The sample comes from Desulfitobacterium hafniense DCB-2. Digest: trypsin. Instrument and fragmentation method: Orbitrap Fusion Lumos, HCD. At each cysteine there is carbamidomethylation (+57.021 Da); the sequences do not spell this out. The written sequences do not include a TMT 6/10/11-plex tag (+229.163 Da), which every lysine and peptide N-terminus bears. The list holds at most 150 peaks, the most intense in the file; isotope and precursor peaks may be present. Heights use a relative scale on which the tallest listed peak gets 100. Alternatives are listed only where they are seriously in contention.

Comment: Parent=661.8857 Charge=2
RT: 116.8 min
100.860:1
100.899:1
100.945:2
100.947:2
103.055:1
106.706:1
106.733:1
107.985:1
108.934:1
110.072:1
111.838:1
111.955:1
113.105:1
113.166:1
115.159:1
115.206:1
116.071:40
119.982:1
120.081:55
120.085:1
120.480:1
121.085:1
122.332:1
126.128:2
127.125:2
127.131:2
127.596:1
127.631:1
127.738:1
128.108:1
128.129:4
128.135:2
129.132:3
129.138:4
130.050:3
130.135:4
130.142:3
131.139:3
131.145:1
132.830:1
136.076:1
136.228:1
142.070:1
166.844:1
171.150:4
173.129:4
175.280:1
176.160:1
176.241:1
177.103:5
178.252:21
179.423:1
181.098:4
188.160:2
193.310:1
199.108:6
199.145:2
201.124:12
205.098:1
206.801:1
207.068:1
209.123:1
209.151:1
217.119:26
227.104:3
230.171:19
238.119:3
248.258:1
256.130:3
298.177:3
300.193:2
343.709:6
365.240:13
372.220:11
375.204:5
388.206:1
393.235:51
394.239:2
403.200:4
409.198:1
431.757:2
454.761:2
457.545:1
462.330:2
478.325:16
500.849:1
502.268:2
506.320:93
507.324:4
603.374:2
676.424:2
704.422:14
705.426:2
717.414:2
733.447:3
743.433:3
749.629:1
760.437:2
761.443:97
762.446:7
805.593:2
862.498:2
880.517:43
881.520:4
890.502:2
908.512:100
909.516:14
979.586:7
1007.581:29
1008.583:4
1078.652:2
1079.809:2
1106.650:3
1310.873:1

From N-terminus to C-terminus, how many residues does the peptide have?
10 residues in total.

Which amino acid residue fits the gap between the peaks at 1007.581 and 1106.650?
Spacing 99.069 -> valine (V), residue mass 99.068.

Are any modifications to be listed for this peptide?
No, none to report.

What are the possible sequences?
#1 YIPTGFVVTP (confidence 0.99)

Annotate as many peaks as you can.
- y1, 116.071
- immonium F, 120.081
- immonium F M+1, 121.085
- reporter ion, 126.128
- reporter ion, 127.125
- reporter ion, 127.131
- reporter ion, 128.129
- reporter ion, 128.135
- reporter ion, 129.132
- reporter ion, 129.138
- reporter ion, 130.135
- reporter ion, 130.142
- reporter ion, 131.139
- reporter ion, 131.145
- immonium Y, 136.076
- int. VV-CO, 171.150
- int. VT-CO, 173.129
- int. GF-CO, 177.103
- y2-H2O, 199.108
- int. VV, 199.145
- int. VT, 201.124
- int. GF, 205.098
- y2, 217.119
- intact tag, 230.171
- int. PTG-H2O, 238.119
- int. PTG, 256.130
- y3-H2O, 298.177
- int. VVT, 300.193
- a1, 365.240
- b1, 393.235
- b1 M+1, 394.239
- int. PTGF, 403.200
- a2, 478.325
- int. PTGFV, 502.268
- b2, 506.320
- b2 M+1, 507.324
- b3, 603.374
- a4, 676.424
- b4, 704.422
- b4 M+1, 705.426
- a5, 733.447
- b5-H2O, 743.433
- b5, 761.443
- b5 M+1, 762.446
- a6, 880.517
- a6 M+1, 881.520
- b6-H2O, 890.502
- b6, 908.512
- b6 M+1, 909.516
- a7, 979.586
- b7, 1007.581
- b7 M+1, 1008.583
- a8, 1078.652
- b8, 1106.650

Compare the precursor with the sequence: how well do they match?
The deviation from the calculated m/z of 661.8815 is +6.3 ppm.

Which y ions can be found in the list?
y1 and y2.

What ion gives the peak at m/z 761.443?
The identity of the m/z 761.443 peak is b5: the first 5 residues (YIPTG), charge 1+.

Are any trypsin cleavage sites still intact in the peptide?
There are none.